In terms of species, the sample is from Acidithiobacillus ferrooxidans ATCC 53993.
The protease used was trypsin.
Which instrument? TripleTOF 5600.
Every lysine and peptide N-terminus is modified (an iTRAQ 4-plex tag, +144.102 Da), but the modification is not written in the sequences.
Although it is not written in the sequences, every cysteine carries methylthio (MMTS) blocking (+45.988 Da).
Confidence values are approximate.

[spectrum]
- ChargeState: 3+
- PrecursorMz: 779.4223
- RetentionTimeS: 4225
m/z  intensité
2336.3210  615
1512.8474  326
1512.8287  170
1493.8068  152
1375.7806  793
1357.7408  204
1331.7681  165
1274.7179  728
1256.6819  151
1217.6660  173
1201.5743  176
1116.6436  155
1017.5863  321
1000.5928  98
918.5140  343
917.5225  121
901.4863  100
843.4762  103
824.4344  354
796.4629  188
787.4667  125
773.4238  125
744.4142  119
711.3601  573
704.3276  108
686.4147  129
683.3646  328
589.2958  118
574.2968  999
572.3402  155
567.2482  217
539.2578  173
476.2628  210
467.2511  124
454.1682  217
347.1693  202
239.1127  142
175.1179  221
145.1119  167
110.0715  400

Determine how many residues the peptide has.
A total of 20 residues.

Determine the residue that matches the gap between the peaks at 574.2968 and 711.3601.
Delta = 137.0633; match: histidine (H) (residue mass 137.0589).

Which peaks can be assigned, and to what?
* 175.12 = y1
* 347.17 = y3
* 589.30 = y5
* 918.51 = y7
* 1017.59 = y8
* 1116.64 = y9
* 1274.72 = y11
* 1375.78 = y12
* 1512.83 = y13
* 574.30 = b5
* 711.36 = b6
* 824.43 = b7
* 843.48 = y6-H2O
* 901.49 = y7-NH3
* 1357.74 = y12-H2O
* 683.36 = a6
* 773.42 = p-H2O+++
* 239.11 = int. HT
* 110.07 = imm H

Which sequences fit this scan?
LSGGDHLHTGTVVGKLEGDR - high, 99%

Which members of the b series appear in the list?
b5, b6 and b7.